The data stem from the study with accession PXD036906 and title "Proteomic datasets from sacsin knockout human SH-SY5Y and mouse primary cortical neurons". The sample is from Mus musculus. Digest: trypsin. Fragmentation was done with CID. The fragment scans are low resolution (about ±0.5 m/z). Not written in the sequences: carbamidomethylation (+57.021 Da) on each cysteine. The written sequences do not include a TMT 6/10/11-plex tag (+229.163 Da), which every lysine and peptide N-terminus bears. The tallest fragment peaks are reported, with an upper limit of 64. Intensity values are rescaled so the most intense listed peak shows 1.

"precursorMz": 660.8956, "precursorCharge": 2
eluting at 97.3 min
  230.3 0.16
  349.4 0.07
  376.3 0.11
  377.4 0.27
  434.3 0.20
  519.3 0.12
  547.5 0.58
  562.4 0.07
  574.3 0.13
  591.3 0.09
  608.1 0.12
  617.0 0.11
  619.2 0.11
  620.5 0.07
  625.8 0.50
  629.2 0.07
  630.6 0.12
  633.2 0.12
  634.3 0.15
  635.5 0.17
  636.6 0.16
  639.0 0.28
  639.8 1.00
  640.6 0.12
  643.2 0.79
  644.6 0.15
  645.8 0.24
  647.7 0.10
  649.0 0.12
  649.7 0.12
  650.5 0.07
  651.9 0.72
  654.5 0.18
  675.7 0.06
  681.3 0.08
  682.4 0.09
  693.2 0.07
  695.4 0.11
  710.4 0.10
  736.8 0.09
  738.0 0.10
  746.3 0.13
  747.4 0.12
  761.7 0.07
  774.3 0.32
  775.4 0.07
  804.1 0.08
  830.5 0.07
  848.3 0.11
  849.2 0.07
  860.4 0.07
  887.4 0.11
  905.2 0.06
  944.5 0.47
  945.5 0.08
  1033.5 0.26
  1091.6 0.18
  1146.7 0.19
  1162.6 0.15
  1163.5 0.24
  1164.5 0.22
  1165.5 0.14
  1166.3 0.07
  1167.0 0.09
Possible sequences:
#1 FGILSTGQLR [confident]
Modifications: only the fixed ones | Chemical formula: C57[13C]4H102N15[15N]O16 | Calculated mass: 1319.7764 Da | Error: +0.2 ppm | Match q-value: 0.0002 | Protein: Vacuolar protein sorting-associated protein 37D (Vps37d, Q810I0) | Measured neutral mass: 1319.777 Da | Residues whose order the peaks leave open: L4-S5, T6-Q8
Peak assignments: 349.4 (a1+), 377.4 (b1+), 434.3 (b2+), 519.3 (a3+), 547.5 (b3+), 574.3 (y5+), 651.9 (prec-H2O++), 774.3 (y7+), 775.4 (y7+ iso1), 830.5 (b6-H2O+), 887.4 (y8+ or b7-H2O+), 944.5 (y9+), 945.5 (y9+ iso1), 1033.5 (b8+), 1146.7 (b9+)